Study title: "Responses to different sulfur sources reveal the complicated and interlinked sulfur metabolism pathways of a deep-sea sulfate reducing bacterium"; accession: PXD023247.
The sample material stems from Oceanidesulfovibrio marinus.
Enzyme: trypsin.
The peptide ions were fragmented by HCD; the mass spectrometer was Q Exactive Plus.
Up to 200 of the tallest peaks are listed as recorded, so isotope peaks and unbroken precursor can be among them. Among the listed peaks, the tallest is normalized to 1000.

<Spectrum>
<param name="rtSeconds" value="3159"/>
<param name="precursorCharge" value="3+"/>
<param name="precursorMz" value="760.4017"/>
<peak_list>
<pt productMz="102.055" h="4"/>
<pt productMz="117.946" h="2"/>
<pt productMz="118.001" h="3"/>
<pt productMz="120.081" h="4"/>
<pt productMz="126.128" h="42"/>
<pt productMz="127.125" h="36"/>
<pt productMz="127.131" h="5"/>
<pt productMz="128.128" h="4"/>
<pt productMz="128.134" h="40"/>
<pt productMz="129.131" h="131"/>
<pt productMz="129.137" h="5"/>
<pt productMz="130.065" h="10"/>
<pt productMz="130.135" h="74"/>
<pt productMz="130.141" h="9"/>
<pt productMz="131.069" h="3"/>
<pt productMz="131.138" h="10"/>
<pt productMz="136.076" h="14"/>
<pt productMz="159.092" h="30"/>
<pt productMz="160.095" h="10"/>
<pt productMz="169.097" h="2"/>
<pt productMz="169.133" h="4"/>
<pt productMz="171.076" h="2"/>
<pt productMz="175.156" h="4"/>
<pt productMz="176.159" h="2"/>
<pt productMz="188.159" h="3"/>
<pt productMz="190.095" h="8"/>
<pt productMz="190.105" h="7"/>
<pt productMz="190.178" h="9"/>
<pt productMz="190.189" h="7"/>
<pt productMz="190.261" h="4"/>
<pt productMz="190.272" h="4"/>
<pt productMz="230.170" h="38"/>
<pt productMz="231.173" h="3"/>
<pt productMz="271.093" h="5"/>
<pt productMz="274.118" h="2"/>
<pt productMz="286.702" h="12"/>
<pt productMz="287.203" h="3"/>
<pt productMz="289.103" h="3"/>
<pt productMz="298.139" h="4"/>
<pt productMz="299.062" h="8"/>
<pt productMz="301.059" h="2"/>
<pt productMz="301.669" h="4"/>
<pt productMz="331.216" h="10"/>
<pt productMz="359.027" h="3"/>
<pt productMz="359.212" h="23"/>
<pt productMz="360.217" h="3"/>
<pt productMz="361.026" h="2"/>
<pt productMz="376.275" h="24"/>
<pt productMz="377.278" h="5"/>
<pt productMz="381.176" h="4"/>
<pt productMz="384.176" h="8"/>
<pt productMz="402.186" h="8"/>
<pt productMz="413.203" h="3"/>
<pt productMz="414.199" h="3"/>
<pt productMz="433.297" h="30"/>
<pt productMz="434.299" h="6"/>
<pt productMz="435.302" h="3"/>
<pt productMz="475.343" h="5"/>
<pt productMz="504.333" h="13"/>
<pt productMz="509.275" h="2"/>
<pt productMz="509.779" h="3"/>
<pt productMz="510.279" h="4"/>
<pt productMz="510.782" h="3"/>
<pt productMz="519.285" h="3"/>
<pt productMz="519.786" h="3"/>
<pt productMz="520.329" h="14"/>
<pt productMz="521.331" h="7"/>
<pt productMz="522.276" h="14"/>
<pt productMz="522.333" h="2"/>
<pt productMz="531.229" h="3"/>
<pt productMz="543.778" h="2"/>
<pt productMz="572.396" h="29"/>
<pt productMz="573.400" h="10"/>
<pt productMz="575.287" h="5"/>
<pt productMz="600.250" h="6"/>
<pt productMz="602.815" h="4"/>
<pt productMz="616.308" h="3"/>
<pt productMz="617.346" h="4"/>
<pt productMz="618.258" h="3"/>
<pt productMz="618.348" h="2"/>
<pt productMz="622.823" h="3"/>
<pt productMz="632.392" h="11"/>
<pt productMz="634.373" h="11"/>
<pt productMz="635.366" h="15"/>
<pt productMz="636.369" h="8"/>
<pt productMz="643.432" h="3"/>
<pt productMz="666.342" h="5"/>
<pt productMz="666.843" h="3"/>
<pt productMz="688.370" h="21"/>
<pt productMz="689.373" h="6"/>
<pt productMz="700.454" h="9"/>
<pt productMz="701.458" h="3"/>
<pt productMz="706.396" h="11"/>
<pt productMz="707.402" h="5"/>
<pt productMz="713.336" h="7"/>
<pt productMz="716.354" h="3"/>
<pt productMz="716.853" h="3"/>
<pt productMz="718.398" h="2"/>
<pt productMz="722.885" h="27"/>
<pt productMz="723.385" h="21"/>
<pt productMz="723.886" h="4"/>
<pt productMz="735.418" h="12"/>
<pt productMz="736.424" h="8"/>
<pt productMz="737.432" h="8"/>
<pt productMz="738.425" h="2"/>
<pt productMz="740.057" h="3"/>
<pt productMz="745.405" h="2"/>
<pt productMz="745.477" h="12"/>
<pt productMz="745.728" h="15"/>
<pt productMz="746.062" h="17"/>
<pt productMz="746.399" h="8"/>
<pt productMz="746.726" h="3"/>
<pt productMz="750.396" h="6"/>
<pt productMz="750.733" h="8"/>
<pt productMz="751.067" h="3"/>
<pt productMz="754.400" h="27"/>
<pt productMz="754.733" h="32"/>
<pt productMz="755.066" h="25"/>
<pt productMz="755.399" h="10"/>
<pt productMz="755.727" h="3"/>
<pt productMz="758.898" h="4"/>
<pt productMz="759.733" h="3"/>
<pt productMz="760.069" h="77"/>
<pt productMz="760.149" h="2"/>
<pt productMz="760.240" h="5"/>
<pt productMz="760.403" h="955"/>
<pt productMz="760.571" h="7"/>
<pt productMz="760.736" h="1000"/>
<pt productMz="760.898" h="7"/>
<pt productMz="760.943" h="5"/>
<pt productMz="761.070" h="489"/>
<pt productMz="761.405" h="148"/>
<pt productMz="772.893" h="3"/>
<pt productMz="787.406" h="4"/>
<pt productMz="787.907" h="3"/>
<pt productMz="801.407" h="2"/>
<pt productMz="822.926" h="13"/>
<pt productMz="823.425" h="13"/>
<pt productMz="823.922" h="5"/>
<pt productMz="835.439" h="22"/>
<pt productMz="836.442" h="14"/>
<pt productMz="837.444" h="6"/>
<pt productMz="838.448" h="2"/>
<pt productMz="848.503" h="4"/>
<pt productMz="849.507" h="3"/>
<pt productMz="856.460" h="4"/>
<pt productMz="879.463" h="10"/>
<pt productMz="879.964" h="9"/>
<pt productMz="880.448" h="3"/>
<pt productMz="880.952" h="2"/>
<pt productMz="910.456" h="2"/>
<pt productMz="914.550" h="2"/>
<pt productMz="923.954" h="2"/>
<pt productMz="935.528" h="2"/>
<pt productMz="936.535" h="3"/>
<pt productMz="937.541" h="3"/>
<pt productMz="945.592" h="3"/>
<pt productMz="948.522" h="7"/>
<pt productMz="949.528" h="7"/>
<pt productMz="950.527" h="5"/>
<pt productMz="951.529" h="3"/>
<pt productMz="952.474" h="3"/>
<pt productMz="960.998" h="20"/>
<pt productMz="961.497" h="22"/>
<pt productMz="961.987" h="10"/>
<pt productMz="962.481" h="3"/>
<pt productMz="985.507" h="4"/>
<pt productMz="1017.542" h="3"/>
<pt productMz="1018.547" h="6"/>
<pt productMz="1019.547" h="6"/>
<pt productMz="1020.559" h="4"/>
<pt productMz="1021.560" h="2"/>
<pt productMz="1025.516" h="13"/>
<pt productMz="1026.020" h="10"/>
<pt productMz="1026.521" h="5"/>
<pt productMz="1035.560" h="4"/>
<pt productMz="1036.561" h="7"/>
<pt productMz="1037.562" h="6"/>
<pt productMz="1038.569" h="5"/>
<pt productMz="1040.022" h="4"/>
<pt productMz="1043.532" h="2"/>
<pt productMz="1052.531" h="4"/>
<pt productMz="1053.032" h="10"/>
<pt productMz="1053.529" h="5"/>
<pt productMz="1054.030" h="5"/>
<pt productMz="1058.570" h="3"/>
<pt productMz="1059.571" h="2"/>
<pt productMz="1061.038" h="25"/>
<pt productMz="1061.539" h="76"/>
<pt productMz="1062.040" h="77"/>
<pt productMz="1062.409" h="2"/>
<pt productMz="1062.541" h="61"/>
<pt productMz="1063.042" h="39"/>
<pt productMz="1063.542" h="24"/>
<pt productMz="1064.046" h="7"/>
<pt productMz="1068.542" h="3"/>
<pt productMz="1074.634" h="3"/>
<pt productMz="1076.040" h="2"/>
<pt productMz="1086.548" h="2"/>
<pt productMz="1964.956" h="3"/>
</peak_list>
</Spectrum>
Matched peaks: -
Proposed peptide: unidentified
Precursor neutral mass: 2278.183 Da